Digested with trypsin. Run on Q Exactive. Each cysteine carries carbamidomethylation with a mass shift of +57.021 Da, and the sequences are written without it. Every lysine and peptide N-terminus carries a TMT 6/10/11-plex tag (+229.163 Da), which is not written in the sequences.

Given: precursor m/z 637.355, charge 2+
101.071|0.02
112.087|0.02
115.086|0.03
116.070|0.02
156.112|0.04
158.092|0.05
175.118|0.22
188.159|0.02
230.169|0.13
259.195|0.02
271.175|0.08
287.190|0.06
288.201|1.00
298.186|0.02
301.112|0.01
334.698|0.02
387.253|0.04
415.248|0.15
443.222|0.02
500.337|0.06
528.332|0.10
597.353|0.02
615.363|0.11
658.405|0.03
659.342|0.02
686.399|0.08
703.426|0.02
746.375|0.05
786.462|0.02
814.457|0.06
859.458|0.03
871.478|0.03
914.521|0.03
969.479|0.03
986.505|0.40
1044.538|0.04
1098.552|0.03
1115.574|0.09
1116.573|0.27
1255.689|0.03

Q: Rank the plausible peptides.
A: GQISAQGDLR, probability 99%

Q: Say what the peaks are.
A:
  288.201 y2
  986.505 b8
  175.118 y1
  415.248 b2
  230.169 cleaved tag
  615.363 b4
  528.332 b3
  686.399 b5
  271.175 y2-NH3
  287.190 b1
  500.337 a3
  814.457 b6
  158.092 y1-NH3
  746.375 y7
  387.253 a2
  859.458 y8
  969.479 b8-NH3
  871.478 b7
  658.405 a5
  112.087 R-NH3 immonium
  101.071 Q immonium
  597.353 b4-H2O
  259.195 a1
  786.462 a6
  659.342 y6
  443.222 y4-NH3
  301.112 internal QGD

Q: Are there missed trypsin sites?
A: No missed sites.

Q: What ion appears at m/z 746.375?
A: The ion at m/z 746.375 is y7, corresponding to the last 7 residues (SAQGDLR), charge 1+.